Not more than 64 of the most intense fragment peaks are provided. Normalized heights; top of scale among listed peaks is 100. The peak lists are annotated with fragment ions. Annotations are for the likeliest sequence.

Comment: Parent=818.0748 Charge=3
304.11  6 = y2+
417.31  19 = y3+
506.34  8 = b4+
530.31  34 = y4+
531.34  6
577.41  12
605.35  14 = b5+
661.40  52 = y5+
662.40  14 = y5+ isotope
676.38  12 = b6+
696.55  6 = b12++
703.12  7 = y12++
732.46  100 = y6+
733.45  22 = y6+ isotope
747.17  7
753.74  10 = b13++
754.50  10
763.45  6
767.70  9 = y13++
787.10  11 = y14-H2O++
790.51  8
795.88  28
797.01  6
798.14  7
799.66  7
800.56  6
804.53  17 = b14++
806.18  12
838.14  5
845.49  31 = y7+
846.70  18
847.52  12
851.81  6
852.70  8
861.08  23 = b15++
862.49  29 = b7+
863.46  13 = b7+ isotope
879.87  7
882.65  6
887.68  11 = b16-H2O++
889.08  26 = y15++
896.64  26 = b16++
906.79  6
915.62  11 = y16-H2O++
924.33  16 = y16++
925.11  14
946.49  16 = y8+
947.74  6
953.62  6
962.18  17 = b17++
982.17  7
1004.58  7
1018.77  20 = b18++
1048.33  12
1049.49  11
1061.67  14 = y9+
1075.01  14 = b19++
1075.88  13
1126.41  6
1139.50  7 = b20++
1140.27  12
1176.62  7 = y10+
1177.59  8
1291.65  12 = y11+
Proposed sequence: VKDYVAWGEIDDDTLAMLLER
Est. probability: 99%
Alternative assignments: none
Mods: none
Chemical formula: C109H170N26O36S
Calculated monoisotopic mass: 2451.1992 Da
Explained intensity: 69%
Bonds covered: 17 of 20
Order taken from the database: V1-Y4

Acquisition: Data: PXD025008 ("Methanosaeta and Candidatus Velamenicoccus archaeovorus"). Differential ultracentrifugation (10 000 S and 100 S), protein extraction, SDS-PAGE with 10 slices per lane, in-gel trypsin digestion, C18 ZipTip cleanup, Easy-nLC II nano-HPLC with LTQ Orbitrap Velos MS/MS. Protease for the digest: trypsin. MS2 spectra: CID, acquired on LTQ Orbitrap Velos. Fragments were measured at unit resolution, so match them within 0.5 m/z.